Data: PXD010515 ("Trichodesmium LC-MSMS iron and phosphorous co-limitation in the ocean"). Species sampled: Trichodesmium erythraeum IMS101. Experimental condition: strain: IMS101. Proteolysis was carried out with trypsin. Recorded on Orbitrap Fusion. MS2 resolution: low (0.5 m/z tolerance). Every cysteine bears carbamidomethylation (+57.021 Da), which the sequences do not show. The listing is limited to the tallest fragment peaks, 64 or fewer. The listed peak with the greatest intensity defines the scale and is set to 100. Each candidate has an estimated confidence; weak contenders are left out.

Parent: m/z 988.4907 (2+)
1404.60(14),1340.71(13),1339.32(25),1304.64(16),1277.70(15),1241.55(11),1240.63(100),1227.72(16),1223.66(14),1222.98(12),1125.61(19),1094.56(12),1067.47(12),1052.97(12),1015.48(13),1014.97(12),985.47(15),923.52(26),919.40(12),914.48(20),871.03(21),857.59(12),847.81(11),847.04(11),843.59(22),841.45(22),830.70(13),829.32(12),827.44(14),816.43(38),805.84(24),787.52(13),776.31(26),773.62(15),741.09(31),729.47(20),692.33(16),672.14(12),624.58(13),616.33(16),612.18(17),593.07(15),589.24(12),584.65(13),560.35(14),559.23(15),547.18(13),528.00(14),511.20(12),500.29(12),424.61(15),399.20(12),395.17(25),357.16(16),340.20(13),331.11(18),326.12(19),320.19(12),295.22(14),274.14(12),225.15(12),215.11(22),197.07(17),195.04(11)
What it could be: {"ELTDNVN[+0.9840]GM[+15.9949]AANLTLQVR": "95%"}
Mods: deamidation on N7 and oxidation on M9; Molecular formula: C81H138N24O31S; Calculated monoisotopic mass: 1974.9681 Da; Precursor error: -0.6 ppm; Intensity explained: 19%; Bond coverage: 7 of 17; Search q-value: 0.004; Source protein: Methyl-accepting chemotaxis sensory transducer (Tery_4229, Q10WZ4); Residues the ladder does not order: E1-V6, N7-M9, T14-Q16, V17-R18
Interpreted peaks: 274.14 is y2 +VR, 616.33 is y5 +TLQ, 729.47 is y6 +L, 843.59 is y7 +N, 914.48 is y8 +A, 985.47 is y9 +A, 1304.64 is y12 +N[+0.9840]GM[+15.9949], 225.15 is b2-18, 326.12 is b3-18, 215.11 is a2, 816.43 is a8